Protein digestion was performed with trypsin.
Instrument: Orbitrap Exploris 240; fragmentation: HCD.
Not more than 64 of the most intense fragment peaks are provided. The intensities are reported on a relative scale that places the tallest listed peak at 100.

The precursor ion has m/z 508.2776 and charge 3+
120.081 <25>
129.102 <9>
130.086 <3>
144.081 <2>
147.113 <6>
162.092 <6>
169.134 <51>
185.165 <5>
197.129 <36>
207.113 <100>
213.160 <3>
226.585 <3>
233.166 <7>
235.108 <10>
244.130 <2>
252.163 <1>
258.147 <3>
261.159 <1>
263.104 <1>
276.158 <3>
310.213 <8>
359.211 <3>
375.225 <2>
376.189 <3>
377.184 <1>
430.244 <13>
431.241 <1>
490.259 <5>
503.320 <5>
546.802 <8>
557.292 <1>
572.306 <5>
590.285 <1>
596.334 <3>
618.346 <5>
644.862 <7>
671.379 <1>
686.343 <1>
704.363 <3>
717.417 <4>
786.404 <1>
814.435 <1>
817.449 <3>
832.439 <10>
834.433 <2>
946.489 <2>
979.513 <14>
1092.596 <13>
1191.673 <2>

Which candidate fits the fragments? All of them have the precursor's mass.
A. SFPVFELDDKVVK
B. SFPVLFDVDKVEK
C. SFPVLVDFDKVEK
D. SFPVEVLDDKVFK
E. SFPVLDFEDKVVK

The peptide is SFPVLFDVDKVEK (B). Matched b and y ion counts: 7 for A, 17 for B, 14 for C, 8 for D and 11 for E.

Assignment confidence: 99%
Interpreted peaks:
| m/z | ion |
|---|---|
| 147.113 | y1 |
| 276.158 | y2 |
| 375.225 | y3 |
| 503.320 | y4 |
| 252.163 | y4^2 |
| 618.346 | y5 |
| 717.417 | y6 |
| 359.211 | y6^2 |
| 832.439 | y7 |
| 979.513 | y8 |
| 490.259 | y8^2 |
| 1092.596 | y9 |
| 546.802 | y9^2 |
| 1191.673 | y10 |
| 596.334 | y10^2 |
| 644.862 | y11^2 |
| 430.244 | y11^3 |
| 235.108 | b2 |
| 129.102 | y1-H2O |
| 130.086 | y1-NH3 |
| 258.147 | y2-H2O |
| 814.435 | y7-H2O |
| 207.113 | a2 |
| 169.134 | int PV-CO |
| 185.165 | int VL-CO |
| 197.129 | int PV |
| 213.160 | int VL |
| 233.166 | int LF-CO |
| 244.130 | int DK |
| 261.159 | int LF |
| 263.104 | int FD |
| 310.213 | int PVL |
| 376.189 | int LFD |
| 572.306 | int PVLFD |
| 671.379 | int PVLFDV |
| 120.081 | immonium F |